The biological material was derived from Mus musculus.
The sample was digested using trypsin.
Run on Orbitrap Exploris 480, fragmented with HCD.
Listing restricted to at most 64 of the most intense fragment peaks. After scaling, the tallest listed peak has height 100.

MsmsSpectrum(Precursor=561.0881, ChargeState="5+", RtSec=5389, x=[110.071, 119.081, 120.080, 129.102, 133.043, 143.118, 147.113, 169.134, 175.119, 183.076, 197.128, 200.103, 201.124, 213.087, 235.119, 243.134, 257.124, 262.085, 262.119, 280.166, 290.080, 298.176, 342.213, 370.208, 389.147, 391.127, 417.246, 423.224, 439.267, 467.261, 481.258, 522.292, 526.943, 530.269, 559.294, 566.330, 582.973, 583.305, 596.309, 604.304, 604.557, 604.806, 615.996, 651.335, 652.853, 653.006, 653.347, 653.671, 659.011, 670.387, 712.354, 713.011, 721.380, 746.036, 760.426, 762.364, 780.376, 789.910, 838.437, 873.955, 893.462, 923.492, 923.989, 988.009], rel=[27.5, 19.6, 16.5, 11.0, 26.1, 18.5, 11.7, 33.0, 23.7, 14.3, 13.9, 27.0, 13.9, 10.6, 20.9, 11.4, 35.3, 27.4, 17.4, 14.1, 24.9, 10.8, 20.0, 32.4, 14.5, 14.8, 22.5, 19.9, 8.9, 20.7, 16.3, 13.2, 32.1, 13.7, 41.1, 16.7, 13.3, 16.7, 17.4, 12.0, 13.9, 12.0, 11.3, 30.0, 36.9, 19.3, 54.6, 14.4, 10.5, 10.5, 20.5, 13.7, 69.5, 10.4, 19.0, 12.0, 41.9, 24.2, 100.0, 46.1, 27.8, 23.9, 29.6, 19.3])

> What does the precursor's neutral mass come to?
Result 2800.404 Da; calc: (m/z − 1.00728) × 5.

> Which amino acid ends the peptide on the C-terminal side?
It is arginine (R).

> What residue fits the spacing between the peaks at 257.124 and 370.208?
A residue mass of 113.084, that of leucine or isoleucine (L/I), matches the observed gap of 113.084.

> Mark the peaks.
838.437,y13++
721.380,y11++
873.955,y14++
559.294,y13+++
652.853,y10++
257.124,b3
169.134,internal PV-CO
370.208,b4
526.943,y12+++
923.989,y15++ isotope
110.071,H immonium
262.085,internal TC[+57.0215]
200.103,b2
133.043,C(cam) immonium
290.080,internal C[+57.0215]E
789.910,y12++
923.492,y15++
175.119,y1
417.246,y3
235.119,internal PH
467.261,b5
712.354,y17+++
342.213,a4
988.009,y16++
596.309,y9++
583.305,y14+++ isotope
566.330,b6
120.080,F immonium
481.258,y11+++
391.127,internal TC[+57.0215]E
389.147,internal C[+57.0215]EV
183.076,b2-NH3
280.166,internal PVT-H2O
197.128,internal PV
201.124,internal VT
582.973,y14+++
243.134,internal LE
615.996,y15+++
298.176,internal PVT
659.011,y16+++
746.036,y18+++
439.267,a5

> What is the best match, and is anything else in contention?
AQGLPVTC[+57.0215]EVAPHHLFLNREDLER
Conf.: secure
Not ruled out: n/a

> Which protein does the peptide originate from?
Multifunctional protein CAD (Cad, B2RQC6), residues 1629 to 1652.

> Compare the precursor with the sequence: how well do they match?
Calc. m/z 561.0889, error -1.3 ppm.

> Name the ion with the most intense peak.
Ion y13++ is the peak at m/z 838.437: the last 13 residues (PHHLFLNREDLER), charge 2+.